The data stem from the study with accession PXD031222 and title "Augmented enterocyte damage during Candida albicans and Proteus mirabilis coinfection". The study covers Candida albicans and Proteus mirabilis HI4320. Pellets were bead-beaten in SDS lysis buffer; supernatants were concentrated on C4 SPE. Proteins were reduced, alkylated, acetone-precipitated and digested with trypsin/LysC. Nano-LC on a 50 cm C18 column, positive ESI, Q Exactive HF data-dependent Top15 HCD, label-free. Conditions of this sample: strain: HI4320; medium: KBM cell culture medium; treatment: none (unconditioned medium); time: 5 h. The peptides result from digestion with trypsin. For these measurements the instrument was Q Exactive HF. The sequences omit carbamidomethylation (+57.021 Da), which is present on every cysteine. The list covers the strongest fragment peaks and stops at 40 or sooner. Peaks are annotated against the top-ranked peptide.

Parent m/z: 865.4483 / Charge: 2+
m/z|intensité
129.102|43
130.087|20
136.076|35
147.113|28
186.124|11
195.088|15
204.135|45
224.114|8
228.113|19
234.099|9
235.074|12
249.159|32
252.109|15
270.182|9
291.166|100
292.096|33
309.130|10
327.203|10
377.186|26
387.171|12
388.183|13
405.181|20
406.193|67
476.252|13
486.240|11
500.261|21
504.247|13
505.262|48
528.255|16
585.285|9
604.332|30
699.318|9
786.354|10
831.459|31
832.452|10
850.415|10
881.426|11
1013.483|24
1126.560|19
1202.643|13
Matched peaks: y1 at 147.113, y2 at 204.135, y3 at 291.166, y4 at 406.193, y5 at 505.262, y6 at 604.332, y9 at 831.459, y13 at 1202.643, b5 at 528.255, b6 at 585.285, b7 at 699.318, b8 at 786.354, b11 at 1013.483, b12 at 1126.560, y1-18 at 129.102, y1-17 at 130.087, y2-18 at 186.124, y4-18 at 388.183, b9-18 at 881.426, a2 at 249.159, a5 at 500.261, internal GH at 195.088, internal GGH at 252.109, internal GIV at 270.182, internal HGN at 309.130, internal GGIV at 327.203, Imm-Y at 136.076
Candidate peptides:
#1 YIGGHGNSIGGIVVDSGK (prob. 0.99)
Chemical formula: C75H120N22O25; Theoretical neutral mass: 1728.8795 Da; Precursor error: +1.5 ppm; Bond coverage: 12 of 17; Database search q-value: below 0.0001; Order not fixed by the main ion series: Y1-H5